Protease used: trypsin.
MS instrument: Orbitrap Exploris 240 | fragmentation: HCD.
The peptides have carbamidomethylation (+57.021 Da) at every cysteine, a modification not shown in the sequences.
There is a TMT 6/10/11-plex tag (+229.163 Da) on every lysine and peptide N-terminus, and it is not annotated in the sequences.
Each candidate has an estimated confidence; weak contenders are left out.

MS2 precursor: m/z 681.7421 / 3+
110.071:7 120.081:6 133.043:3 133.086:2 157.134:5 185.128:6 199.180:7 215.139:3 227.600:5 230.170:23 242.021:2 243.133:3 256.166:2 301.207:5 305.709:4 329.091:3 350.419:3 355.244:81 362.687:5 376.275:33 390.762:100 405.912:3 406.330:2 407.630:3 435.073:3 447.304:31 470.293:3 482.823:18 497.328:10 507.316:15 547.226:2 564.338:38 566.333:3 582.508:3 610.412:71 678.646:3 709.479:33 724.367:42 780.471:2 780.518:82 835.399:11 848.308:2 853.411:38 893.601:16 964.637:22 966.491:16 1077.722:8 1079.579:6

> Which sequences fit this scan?
APVLVALALIECGMK (0.99)

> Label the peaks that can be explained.
imm. C(cam): 133.043
internal AL-CO: 157.134
internal AL: 185.128
internal IE-CO: 215.139
intact tag: 230.170
internal IE: 243.133
internal ALA: 256.166
b1: 301.207
y4^2: 362.687
y1: 376.275
b3: 497.328
y2: 507.316
y3: 564.338
b4: 610.412
b5: 709.479
y4: 724.367
b6: 780.518
y5-H2O: 835.399
y5: 853.411
b7: 893.601
b8: 964.637
y6: 966.491
b9: 1077.722
y7: 1079.579

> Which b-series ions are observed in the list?
b1, b3, b4, b5, b6, b7, b8 and b9.

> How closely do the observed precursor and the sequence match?
The calculated m/z equals 681.7419; accordingly, the error equals +0.3 ppm.

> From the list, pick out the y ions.
y1, y2, y3, y4, y5, y6 and y7.